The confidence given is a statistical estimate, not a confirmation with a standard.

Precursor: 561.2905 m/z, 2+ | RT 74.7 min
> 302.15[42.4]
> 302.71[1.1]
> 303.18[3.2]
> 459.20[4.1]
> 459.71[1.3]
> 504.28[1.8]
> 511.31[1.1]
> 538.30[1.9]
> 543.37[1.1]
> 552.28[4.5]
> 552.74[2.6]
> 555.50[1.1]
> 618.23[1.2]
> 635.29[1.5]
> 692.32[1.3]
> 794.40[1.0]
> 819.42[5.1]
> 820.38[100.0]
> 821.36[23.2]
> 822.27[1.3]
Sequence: (+304.21)-AQMGQPW - 0.95
Modifications: a TMTpro tag on the N-terminus; Monoisotopic mass: 1120.5660 Da; Neutral mass: 1120.566 Da; Order not fixed by the main ion series: A1-G4, P6-W7
Peak identities:
302.15 → y2
552.28 → precursor-H2O++
692.32 → b4
820.38 → b5
821.36 → b5 M+1

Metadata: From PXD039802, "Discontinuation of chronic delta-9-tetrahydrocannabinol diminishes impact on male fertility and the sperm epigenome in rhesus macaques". The sample was obtained from Macaca mulatta. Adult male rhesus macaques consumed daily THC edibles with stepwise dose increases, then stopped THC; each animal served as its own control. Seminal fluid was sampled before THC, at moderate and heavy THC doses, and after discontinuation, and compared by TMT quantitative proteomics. Recorded for this sample: run type: fraction series; material: seminal fluid; mixed conditions: pre-THC, moderate THC, heavy THC and post-discontinuation samples plus pooled reference. The protease used was trypsin. Measurements were performed with Orbitrap Fusion as the instrument. Fragments were measured at unit resolution, so match them within 0.5 m/z.